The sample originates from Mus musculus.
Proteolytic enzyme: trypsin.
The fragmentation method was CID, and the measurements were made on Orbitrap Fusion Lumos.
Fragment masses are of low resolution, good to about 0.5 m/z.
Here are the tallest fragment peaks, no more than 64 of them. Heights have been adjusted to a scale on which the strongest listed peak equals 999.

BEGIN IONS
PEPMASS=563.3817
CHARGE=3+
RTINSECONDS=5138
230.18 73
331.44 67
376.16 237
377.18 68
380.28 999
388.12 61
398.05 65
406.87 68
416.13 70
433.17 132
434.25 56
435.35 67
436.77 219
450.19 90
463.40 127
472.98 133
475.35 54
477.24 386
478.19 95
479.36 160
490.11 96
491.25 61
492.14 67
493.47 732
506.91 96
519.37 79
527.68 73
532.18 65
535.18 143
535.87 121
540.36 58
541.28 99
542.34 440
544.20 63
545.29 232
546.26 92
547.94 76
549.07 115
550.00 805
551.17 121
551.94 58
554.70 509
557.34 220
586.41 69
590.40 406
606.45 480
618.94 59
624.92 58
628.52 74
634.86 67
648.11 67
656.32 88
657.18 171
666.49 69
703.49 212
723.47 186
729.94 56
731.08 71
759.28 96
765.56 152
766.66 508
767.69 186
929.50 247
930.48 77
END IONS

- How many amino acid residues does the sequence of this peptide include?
  Residues: 9.

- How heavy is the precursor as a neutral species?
  Using (m/z − 1.00728) × 3, the mass is 1687.123 Da.

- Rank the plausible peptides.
  (tmt)-K(tmt)GDLLILTK(tmt) 99%

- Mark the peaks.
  [(380.28, "b_3(2+)"), (550.00, "b_6(2+)"), (493.47, "b_5(2+)"), (606.45, "b_7(2+)"), (590.40, "y_3"), (477.24, "y_2"), (929.50, "y_6"), (376.16, "y_1"), (557.34, "prec-H2O(3+)"), (436.77, "b_4(2+)"), (703.49, "y_4"), (657.18, "b_8(2+)"), (759.28, "b_3"), (478.19, "y_2 isotope"), (930.48, "y_6 isotope"), (377.18, "y_1 isotope")]

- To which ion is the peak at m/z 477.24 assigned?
  mz=477.24; ion=y_2; description=the last 2 residues (TK), charge 1+

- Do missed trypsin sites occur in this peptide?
  1; cleavage was missed after K1.

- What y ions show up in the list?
  y1, y2, y3, y4 and y6.